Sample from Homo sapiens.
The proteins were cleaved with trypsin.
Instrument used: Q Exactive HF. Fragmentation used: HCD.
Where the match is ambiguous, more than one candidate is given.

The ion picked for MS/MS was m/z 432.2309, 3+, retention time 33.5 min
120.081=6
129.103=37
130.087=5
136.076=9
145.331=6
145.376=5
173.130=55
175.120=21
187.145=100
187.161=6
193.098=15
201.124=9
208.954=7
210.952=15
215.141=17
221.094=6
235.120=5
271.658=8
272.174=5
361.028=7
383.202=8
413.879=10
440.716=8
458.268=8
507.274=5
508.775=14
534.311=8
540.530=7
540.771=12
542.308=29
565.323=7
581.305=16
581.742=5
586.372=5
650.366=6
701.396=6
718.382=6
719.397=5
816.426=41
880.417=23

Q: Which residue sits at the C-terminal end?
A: R = arginine.

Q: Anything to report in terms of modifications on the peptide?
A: Yes. The peptide carries the following: oxidation on M8.

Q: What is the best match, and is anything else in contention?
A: TITVDDKM[Oxidation]SLR
Assignment confidence: high

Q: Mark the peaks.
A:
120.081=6 unknown
129.103=37 unknown
130.087=5 unknown
136.076=9 unknown
145.331=6 unknown
145.376=5 unknown
173.130=55 unknown
175.120=21 y1
187.145=100 a2
187.161=6 unknown
193.098=15 unknown
201.124=9 unknown
208.954=7 unknown
210.952=15 unknown
215.141=17 b2
221.094=6 unknown
235.120=5 unknown
271.658=8 unknown
272.174=5 unknown
361.028=7 unknown
383.202=8 y6++
413.879=10 unknown
440.716=8 y7++
458.268=8 unknown
507.274=5 unknown
508.775=14 y9-CH4SO++
534.311=8 unknown
540.530=7 unknown
540.771=12 y9++
542.308=29 unknown
565.323=7 unknown
581.305=16 unknown
581.742=5 unknown
586.372=5 y5-CH4SO
650.366=6 y5
701.396=6 y6-CH4SO
718.382=6 unknown
719.397=5 unknown
816.426=41 y7-CH4SO
880.417=23 y7

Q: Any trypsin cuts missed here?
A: 1, namely after K7.

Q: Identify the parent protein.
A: Tyrosine-protein kinase JAK1 (JAK1, P23458), residues 94 to 104.

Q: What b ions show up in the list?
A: b2.

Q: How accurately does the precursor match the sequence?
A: Theoretical m/z = 432.2272, thus error = +8.5 ppm.